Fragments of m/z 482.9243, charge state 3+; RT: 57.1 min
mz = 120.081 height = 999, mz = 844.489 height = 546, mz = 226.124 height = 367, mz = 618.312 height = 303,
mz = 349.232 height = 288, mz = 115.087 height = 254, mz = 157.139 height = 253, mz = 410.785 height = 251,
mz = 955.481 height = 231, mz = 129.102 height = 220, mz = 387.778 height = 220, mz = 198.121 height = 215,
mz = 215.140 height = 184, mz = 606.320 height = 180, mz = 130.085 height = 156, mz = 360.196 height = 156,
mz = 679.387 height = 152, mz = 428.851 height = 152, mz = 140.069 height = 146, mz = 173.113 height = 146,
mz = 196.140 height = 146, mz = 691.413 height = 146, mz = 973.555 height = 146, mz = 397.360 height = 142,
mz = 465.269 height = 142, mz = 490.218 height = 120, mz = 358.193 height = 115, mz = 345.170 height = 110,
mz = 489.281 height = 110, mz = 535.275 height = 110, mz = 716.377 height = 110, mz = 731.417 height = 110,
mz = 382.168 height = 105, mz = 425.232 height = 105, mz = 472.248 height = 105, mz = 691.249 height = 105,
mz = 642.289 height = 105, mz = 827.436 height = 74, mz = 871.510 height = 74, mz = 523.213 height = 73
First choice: ETFPQLLEEGKR
Match confidence: very likely, 90%
PTMs: none
Precursor error: -0.3 ppm
Matched intensity: 28%
From protein: Nucleoside-diphosphate-sugar pyrophosphorylases involved in lipopolysaccharide biosynthesis/translation initiation factor eIF2B subunits (Cgl0742, Q8NSD4)
Position in protein: 188-199
Species: Corynebacterium glutamicum
Peak identities:
120.08 imm. F
844.49 y7
618.31 y5
489.28 y4
731.42 y6
472.25 y4-NH3

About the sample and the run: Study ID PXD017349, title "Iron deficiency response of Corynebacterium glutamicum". Sample origin: Corynebacterium glutamicum ATCC 13032. Recorded for this sample: strain: ATCC 13032; genotype: wild type; material: cells; medium: glucose minimal medium; time: late exponential phase; treatment: regular iron; dose: 36 µM iron. The proteins had been digested by trypsin. The measurements were made on TripleTOF 6600.